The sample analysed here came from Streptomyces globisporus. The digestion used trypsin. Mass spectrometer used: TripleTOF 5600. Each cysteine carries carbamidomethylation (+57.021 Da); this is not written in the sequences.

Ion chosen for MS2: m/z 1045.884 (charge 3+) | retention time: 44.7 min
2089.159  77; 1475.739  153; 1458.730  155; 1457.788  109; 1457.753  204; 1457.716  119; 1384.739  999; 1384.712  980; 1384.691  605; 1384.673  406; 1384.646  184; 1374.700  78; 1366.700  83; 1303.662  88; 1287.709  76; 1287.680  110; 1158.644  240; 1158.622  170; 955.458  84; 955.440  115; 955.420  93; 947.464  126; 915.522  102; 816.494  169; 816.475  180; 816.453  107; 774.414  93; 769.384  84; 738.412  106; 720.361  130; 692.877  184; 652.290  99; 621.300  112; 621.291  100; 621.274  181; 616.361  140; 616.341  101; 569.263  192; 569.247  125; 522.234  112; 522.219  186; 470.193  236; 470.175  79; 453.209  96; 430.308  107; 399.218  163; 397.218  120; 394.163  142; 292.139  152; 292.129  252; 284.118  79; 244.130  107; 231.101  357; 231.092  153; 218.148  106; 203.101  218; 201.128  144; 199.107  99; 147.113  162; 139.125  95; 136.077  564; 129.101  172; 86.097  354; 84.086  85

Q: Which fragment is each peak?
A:
ion	m/z
y1 +K	147.113
y2 +A	218.148
y4 +LV	430.308
y6 +AD	616.361
y8 +TV	816.475
y12	1158.644
y13 +E	1287.680
y14 +P	1384.739
y14^2	692.877
y15^2 +Y	774.414
b2 +TE	231.101
b3 +Y	394.163
b4 +Q	522.219
b5 +V	621.291
b6 +V	720.361
b12	1374.700
y2-NH3	201.128
y14-H2O	1366.700
b13-H2O	1457.753
b13-NH3	1458.730
a2	203.101
int. DK	244.130
int. YQ	292.129
int. PEGGE	470.193
int. PEGGEV	569.263
imm L/I	86.097
imm Y	136.077

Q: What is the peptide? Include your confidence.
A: TEYQVVNLDKLATLYPEGGEVTVADLVAK [very strong, 99%]

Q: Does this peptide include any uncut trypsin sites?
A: Yes, 1: after K10.

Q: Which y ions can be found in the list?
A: y1, y2, y4, y6, y8, y12, y13, y14 and y15.

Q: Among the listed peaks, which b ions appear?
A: b2, b3, b4, b5, b6 and b12.